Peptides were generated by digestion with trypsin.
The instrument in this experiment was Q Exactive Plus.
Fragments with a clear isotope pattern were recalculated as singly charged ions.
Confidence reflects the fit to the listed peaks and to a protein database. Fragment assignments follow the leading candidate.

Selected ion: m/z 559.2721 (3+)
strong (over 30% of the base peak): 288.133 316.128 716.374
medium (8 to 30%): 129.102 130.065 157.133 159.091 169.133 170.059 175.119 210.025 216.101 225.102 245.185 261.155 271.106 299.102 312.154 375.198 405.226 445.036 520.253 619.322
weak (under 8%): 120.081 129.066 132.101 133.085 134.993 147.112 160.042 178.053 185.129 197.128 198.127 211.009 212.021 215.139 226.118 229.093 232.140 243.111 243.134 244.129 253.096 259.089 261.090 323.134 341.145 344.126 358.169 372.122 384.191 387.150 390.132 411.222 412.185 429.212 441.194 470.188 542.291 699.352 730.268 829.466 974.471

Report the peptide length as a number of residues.
Number of residues: 15.

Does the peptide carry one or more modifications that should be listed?
No, none to report.

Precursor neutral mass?
The neutral mass is 1674.794 Da, from (m/z − 1.00728) × 3.

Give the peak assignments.
175.119 -> y1, 405.226 -> y3, 520.253 -> y4, 619.322 -> y5, 716.374 -> y6, 829.466 -> y7, 129.066 -> b2, 387.150 -> b4, 699.352 -> y6-17, 730.268 -> b7-18, 312.154 -> internal-PVD, 372.122 -> internal-EEM-18, 390.132 -> internal-EEM, 411.222 -> internal-PVDV

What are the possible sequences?
- GAEEMETVIPVDVMR, probability 99%